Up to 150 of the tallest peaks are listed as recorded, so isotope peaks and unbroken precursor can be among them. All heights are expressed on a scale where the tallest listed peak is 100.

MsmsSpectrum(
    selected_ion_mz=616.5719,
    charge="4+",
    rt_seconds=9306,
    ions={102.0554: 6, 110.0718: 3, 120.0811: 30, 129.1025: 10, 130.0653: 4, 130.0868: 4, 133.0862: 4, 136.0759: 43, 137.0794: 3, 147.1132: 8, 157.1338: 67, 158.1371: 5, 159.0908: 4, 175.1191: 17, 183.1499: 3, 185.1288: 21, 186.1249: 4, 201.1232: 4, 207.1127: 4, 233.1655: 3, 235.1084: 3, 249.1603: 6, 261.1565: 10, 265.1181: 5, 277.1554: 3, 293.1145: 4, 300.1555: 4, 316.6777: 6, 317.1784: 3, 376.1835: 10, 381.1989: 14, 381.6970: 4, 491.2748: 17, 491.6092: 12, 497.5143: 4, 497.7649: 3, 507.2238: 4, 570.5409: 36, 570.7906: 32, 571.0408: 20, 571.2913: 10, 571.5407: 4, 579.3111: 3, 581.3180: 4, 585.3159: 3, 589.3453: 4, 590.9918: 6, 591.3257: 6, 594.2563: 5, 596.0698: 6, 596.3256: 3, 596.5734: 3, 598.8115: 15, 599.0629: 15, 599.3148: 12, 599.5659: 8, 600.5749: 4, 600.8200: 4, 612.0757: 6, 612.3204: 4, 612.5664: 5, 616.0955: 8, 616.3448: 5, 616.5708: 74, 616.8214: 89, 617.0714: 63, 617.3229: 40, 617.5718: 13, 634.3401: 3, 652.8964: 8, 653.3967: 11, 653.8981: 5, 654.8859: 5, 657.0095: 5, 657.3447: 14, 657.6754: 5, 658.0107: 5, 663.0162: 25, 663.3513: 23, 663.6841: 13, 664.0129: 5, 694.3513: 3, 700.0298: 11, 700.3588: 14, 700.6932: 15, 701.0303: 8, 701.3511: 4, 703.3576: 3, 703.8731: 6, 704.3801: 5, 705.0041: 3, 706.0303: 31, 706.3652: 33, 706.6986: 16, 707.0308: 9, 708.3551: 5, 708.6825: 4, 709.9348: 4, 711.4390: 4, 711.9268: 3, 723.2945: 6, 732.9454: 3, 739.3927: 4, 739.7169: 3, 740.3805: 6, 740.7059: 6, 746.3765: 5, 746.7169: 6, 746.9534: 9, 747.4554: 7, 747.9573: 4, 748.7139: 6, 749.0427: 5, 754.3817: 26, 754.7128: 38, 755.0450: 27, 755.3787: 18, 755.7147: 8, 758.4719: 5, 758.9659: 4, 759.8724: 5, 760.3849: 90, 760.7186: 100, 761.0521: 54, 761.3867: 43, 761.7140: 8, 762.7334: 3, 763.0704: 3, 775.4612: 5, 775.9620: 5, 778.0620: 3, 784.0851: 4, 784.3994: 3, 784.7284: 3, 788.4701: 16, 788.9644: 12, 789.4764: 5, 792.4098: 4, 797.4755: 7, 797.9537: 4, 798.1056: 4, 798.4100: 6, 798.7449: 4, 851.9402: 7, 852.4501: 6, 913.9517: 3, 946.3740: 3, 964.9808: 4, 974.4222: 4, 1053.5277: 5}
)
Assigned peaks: y1 at 175.1191; y5^2+ at 316.6777; y6^2+ at 381.1989; y12^3+ at 491.2748; y15^3+ at 590.9918; y17^3+ at 663.0162; y18^3+ at 706.0303; y19^3+ at 760.3849; y19^4+ at 570.5409; y20^4+ at 598.8115; b2 at 185.1288; b15^2+ at 851.9402; a2 at 157.1338; p-NH3^4+ at 612.3204; p^4+ at 616.5708; internal-LAD at 300.1555; Imm-E at 102.0554; Imm-Y at 136.0759; Imm-Y isotope at 137.0794; a2 isotope at 158.1371; y5^2+ isotope at 317.1784; y6^2+ isotope at 381.6970; y12^3+ isotope at 491.6092; y19^4+ isotope at 570.7906; y19^4+ 2nd isotope at 571.0408; y19^4+ 3rd isotope at 571.2913; y15^3+ isotope at 591.3257; y20^4+ isotope at 599.0629; y20^4+ 2nd isotope at 599.3148; y20^4+ 3rd isotope at 599.5659; p-NH3^4+ isotope at 612.5664; p^4+ isotope at 616.8214; p^4+ 2nd isotope at 617.0714; p^4+ 3rd isotope at 617.3229; y17^3+ isotope at 663.3513; y17^3+ 2nd isotope at 663.6841; y17^3+ 3rd isotope at 664.0129; y18^3+ isotope at 706.3652; y18^3+ 2nd isotope at 706.6986; y18^3+ 3rd isotope at 707.0308; y19^3+ isotope at 760.7186; y19^3+ 2nd isotope at 761.0521; y19^3+ 3rd isotope at 761.3867
Top candidate: ALYESELADARRVLDETARER
Certainty: high, 90%
Formula: C103H171N33O37
Calculated mass: 2462.2514 Da
Precursor error: +2.9 ppm
Share of listed intensity explained: 61%
Bond coverage: 9 of 20
Protein: Lamin-B2 (LMNB2, Q03252)
Residues: 94-114
Taxon: Homo sapiens
Observed mass: 2462.258 Da
Residues the ladder does not order: S5-E6, L7-D9, A10-D15, T17-E20

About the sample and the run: This sample is of Homo sapiens origin. Recorded for this sample: method: Q Exactive, LC-MS/MS. The peptides result from digestion with trypsin. Ion dissociation was performed by HCD.